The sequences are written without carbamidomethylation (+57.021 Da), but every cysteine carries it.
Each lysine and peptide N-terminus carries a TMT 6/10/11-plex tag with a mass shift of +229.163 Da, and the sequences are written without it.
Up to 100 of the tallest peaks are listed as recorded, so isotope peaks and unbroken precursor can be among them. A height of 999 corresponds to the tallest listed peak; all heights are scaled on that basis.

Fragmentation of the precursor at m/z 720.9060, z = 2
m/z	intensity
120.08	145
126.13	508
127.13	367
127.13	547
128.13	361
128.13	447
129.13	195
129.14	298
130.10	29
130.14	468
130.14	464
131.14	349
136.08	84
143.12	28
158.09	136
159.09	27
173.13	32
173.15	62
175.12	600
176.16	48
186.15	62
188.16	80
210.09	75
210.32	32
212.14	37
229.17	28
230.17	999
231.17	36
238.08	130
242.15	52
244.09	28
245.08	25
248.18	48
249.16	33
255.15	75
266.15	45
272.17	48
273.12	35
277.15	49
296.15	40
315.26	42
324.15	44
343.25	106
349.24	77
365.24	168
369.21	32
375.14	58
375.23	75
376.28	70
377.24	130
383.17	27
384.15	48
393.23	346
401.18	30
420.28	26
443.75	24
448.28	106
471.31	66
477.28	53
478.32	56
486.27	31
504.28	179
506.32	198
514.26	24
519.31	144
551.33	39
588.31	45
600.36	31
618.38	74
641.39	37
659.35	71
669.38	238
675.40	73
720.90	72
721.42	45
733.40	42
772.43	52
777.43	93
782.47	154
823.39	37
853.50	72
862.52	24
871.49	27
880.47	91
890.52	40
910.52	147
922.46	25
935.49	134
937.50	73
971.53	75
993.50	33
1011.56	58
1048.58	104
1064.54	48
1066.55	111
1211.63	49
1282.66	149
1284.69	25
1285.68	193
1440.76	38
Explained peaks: 175.12 -> y1 | 588.31 -> y5 | 659.35 -> y6 | 772.43 -> y7 | 935.49 -> y8 | 1048.58 -> y9 | 393.23 -> b1 | 506.32 -> b2 | 669.38 -> b3 | 782.47 -> b4 | 853.50 -> b5 | 910.52 -> b6 | 158.09 -> y1-NH3 | 273.12 -> y2-NH3 | 401.18 -> y3-NH3 | 514.26 -> y4-NH3 | 365.24 -> a1 | 478.32 -> a2 | 641.39 -> a3 | 720.90 -> parent++ | 242.15 -> int LAG | 136.08 -> immonium Y | 230.17 -> whole tag | 126.13 -> tag reporter | 127.13 -> tag reporter | 127.13 -> tag reporter | 128.13 -> tag reporter | 128.13 -> tag reporter | 129.13 -> tag reporter | 129.14 -> tag reporter | 130.14 -> tag reporter | 130.14 -> tag reporter | 131.14 -> tag reporter | 231.17 -> whole tag 13C
Candidate peptides:
* YIYLAGLQDR, probability 0.99
Mods: only the fixed ones
Chemical formula: C64[13C]4H106N15[15N]O18
Residues whose order the peaks leave open: L7-D9

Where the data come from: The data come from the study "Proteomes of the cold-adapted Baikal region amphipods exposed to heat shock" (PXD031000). Whole animals (pooled for small species); reduction with TCEP, alkylation with IAA, trypsin digestion and TMT 10-plex labelling on SP3 beads; nano-UPLC C18 150-min gradient, chip-based ESI, Q Exactive HCD. Sample details: organism: Eulimnogammarus verrucosus; material: whole body; mixed conditions: heat shock (24.6 °C, 24 h), control 6 °C before and after exposition, pooled reference. Proteins were subjected to digestion with trypsin. Instrument | Q Exactive. The software merged each recognised isotope cluster into one peak at charge 1.